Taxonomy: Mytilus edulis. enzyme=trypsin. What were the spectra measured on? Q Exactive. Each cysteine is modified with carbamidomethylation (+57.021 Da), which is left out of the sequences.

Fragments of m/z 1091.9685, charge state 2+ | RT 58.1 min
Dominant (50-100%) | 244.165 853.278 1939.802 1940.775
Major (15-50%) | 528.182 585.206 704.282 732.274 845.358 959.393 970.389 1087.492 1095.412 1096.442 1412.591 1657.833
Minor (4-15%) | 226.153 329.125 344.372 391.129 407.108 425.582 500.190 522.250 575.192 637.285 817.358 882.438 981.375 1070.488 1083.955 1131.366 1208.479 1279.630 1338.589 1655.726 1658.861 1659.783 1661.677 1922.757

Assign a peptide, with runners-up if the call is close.
1) CTEHGFINKPACMDYDPK	confident

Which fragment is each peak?
y2-H2O	226.153
y2	244.165
int. PAC	329.125
b3	391.129
a4	500.190
y4	522.250
b4	528.182
int. PACMD	575.192
b5	585.206
y5	637.285
a6	704.282
b6	732.274
a7	817.358
b7	845.358
b8	959.393
b16++	970.389
y8-H2O	981.375
b9-NH3	1070.488
b9	1087.492
y9	1096.442
y11	1338.589
y14	1655.726
b14	1661.677
b16-NH3	1922.757
b16	1939.802

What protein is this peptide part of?
LLGL (MEDL_1869, A0A8S3PRL2), residues 235 to 252.

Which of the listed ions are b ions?
b3, b4, b5, b6, b7, b8, b9, b14 and b16.